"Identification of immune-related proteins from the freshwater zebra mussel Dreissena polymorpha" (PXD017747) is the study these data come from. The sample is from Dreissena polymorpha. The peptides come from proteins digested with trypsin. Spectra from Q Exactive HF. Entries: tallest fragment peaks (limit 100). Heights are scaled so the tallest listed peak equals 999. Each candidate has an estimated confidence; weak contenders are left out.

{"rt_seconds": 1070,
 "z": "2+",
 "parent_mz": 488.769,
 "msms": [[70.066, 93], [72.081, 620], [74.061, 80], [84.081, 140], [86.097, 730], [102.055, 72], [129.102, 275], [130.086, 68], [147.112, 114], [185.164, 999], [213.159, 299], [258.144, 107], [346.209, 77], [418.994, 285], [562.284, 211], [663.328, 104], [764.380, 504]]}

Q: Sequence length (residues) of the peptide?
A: Peptide length = 9 residues.

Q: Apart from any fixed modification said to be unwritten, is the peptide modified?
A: Nope.

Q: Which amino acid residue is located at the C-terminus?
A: Lysine, K.

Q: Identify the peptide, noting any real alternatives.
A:
- VLTTSEAQK	99%

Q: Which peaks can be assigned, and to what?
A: 72.081 = V immonium, 74.061 = T immonium, 84.081 = K-NH3 immonium, 86.097 = L/I immonium, 102.055 = E immonium, 129.102 = y1-H2O+, 130.086 = y1-NH3+, 147.112 = y1+, 185.164 = a2+, 213.159 = b2+, 258.144 = y2-NH3+, 346.209 = y3+, 562.284 = y5+, 663.328 = y6+, 764.380 = y7+

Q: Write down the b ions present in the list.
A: b2.